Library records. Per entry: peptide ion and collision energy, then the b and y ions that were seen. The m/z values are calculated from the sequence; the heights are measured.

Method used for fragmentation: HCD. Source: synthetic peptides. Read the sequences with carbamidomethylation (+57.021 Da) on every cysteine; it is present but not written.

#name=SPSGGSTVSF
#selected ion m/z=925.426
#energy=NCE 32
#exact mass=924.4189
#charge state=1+
x = 166.086; ab = 0.064; ion = y1
x = 185.092; ab = 0.551; ion = b2
x = 253.118; ab = 0.282; ion = y2
x = 272.124; ab = 0.192; ion = b3
x = 329.146; ab = 0.205; ion = b4
x = 352.187; ab = 0.051; ion = y3
x = 386.167; ab = 1.000; ion = b5
x = 473.199; ab = 0.436; ion = b6
x = 574.247; ab = 0.449; ion = b7
x = 673.315; ab = 0.397; ion = b8
x = 760.347; ab = 0.090; ion = b9
x = 838.394; ab = 0.128; ion = y9

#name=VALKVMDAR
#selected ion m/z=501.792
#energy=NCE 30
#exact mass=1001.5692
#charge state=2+
x = 171.113; ab = 0.270; ion = b2
x = 175.119; ab = 0.130; ion = y1
x = 246.156; ab = 1.000; ion = y2
x = 284.197; ab = 0.080; ion = b3
x = 360.197; ab = 0.190; ion = y6²⁺
x = 361.183; ab = 0.050; ion = y3
x = 412.292; ab = 0.080; ion = b4
x = 416.739; ab = 0.310; ion = y7²⁺
x = 452.258; ab = 0.310; ion = y8²⁺
x = 492.223; ab = 0.280; ion = y4
x = 511.360; ab = 0.140; ion = b5
x = 591.292; ab = 0.670; ion = y5
x = 642.401; ab = 0.020; ion = b6
x = 719.387; ab = 0.360; ion = y6
x = 757.428; ab = 0.280; ion = b7
x = 832.471; ab = 0.220; ion = y7
x = 903.508; ab = 0.050; ion = y8

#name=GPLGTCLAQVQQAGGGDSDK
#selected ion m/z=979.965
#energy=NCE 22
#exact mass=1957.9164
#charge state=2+
x = 147.113; ab = 0.110; ion = y1
x = 155.081; ab = 0.080; ion = b2
x = 262.140; ab = 0.070; ion = y2
x = 268.166; ab = 0.060; ion = b3
x = 325.187; ab = 0.070; ion = b4
x = 349.172; ab = 0.240; ion = y3
x = 426.235; ab = 0.170; ion = b5
x = 464.199; ab = 0.050; ion = y4
x = 521.220; ab = 0.100; ion = y5
x = 578.242; ab = 0.160; ion = y6
x = 586.265; ab = 0.100; ion = b6
x = 635.263; ab = 0.670; ion = y7
x = 699.349; ab = 0.280; ion = b7
x = 706.300; ab = 0.490; ion = y8
x = 767.352; ab = 0.040; ion = y15²⁺
x = 770.387; ab = 0.300; ion = b8
x = 817.876; ab = 0.090; ion = y16²⁺
x = 834.359; ab = 0.400; ion = y9
x = 846.386; ab = 0.510; ion = y17²⁺
x = 898.445; ab = 0.300; ion = b9
x = 902.928; ab = 0.190; ion = y18²⁺
x = 951.455; ab = 0.170; ion = y19²⁺
x = 962.417; ab = 1.000; ion = y10
x = 997.514; ab = 0.540; ion = b10
x = 1061.486; ab = 0.630; ion = y11
x = 1125.572; ab = 0.270; ion = b11
x = 1189.544; ab = 0.640; ion = y12
x = 1253.631; ab = 0.230; ion = b12
x = 1260.582; ab = 0.680; ion = y13
x = 1324.668; ab = 0.280; ion = b13
x = 1373.666; ab = 0.230; ion = y14
x = 1381.689; ab = 0.090; ion = b14
x = 1438.711; ab = 0.050; ion = b15
x = 1495.732; ab = 0.020; ion = b16
x = 1533.696; ab = 0.330; ion = y15
x = 1610.759; ab = 0.160; ion = b17
x = 1634.744; ab = 0.100; ion = y16
x = 1691.765; ab = 0.180; ion = y17
x = 1697.791; ab = 0.030; ion = b18
x = 1804.849; ab = 0.070; ion = y18
x = 1812.818; ab = 0.090; ion = b19

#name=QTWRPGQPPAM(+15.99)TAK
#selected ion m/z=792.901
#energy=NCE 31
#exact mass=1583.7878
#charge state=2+
x = 147.113; ab = 0.192; ion = y1
x = 218.150; ab = 0.192; ion = y2
x = 319.198; ab = 0.192; ion = y3
x = 572.294; ab = 0.269; ion = b4
x = 633.806; ab = 0.038; ion = b11²⁺
x = 634.323; ab = 0.115; ion = y6
x = 678.348; ab = 0.038; ion = y12²⁺
x = 719.848; ab = 0.038; ion = b13²⁺
x = 731.376; ab = 0.539; ion = y7
x = 854.427; ab = 1.000; ion = b7
x = 951.480; ab = 0.038; ion = b8
x = 1013.508; ab = 0.154; ion = y10
x = 1119.569; ab = 0.154; ion = b10
x = 1266.605; ab = 0.038; ion = b11
x = 1438.690; ab = 0.077; ion = b13

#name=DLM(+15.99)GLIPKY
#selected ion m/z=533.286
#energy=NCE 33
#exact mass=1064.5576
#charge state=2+
x = 182.081; ab = 0.070; ion = y1
x = 229.118; ab = 0.120; ion = b2
x = 310.176; ab = 0.170; ion = y2
x = 376.154; ab = 0.100; ion = b3
x = 407.229; ab = 1.000; ion = y3
x = 419.231; ab = 0.040; ion = y7²⁺
x = 433.175; ab = 0.190; ion = b4
x = 520.313; ab = 0.150; ion = y4
x = 546.259; ab = 0.150; ion = b5
x = 633.397; ab = 0.020; ion = y5
x = 659.343; ab = 0.020; ion = b6
x = 690.419; ab = 0.190; ion = y6
x = 837.454; ab = 0.160; ion = y7

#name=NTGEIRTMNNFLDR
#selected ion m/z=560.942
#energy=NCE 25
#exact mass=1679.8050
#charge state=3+
x = 175.119; ab = 0.038; ion = y1
x = 216.098; ab = 0.150; ion = b2
x = 290.146; ab = 0.012; ion = y2
x = 403.230; ab = 0.075; ion = y3
x = 550.298; ab = 0.038; ion = y4
x = 583.790; ab = 0.062; ion = y9²⁺
x = 640.332; ab = 0.175; ion = y10²⁺
x = 664.341; ab = 0.038; ion = y5
x = 696.340; ab = 0.012; ion = b12²⁺
x = 704.854; ab = 0.125; ion = y11²⁺
x = 733.364; ab = 1.000; ion = y12²⁺
x = 778.384; ab = 0.038; ion = y6
x = 783.888; ab = 0.125; ion = y13²⁺

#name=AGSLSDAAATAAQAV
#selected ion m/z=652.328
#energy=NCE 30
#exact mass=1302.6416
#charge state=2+
x = 118.086; ab = 0.510; ion = y1
x = 189.123; ab = 1.000; ion = y2
x = 216.098; ab = 0.210; ion = b3
x = 317.182; ab = 0.210; ion = y3
x = 329.182; ab = 0.110; ion = b4
x = 602.278; ab = 0.270; ion = b7
x = 673.315; ab = 0.260; ion = b8
x = 744.352; ab = 0.230; ion = b9
x = 845.400; ab = 0.260; ion = b10
x = 916.437; ab = 0.240; ion = b11
x = 987.474; ab = 0.190; ion = b12
x = 1115.533; ab = 0.150; ion = b13